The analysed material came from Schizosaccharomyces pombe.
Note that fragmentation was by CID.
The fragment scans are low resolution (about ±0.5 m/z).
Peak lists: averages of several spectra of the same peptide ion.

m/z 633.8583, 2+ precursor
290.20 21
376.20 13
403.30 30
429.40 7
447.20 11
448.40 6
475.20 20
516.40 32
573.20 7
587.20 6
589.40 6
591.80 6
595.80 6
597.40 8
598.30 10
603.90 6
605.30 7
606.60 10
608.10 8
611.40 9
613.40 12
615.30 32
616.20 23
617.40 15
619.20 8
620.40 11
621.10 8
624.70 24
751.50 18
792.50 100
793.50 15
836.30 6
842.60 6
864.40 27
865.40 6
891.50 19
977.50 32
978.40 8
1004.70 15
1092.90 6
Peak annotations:
- 290.20: y(2)
- 376.20: b(3)
- 403.30: y(3)
- 447.20: a(4)
- 475.20: b(4)
- 516.40: y(4)
- 611.40: y(5)-H2O
- 620.40: b(5)-H2O
- 624.70: precursor-H2O 2+
- 751.50: b(6)
- 792.50: y(6)
- 793.50: y(6) 13C
- 864.40: b(7)
- 865.40: b(7) 13C
- 891.50: y(7)
- 977.50: b(8)
- 978.40: b(8) 13C
- 1004.70: y(8)
First choice: FDLVYLILDR (confidence 0.99)
PTMs: none
Molecular formula: C61H95N13O16
Calculated mass: 1265.7020 Da
Matched intensity: 66%
Source protein: DNA replication licensing factor mcm4 (mcm4, P29458)
Taxon: Schizosaccharomyces pombe
Order not fixed by the main ion series: F1-D2, Y5-L6, D9-R10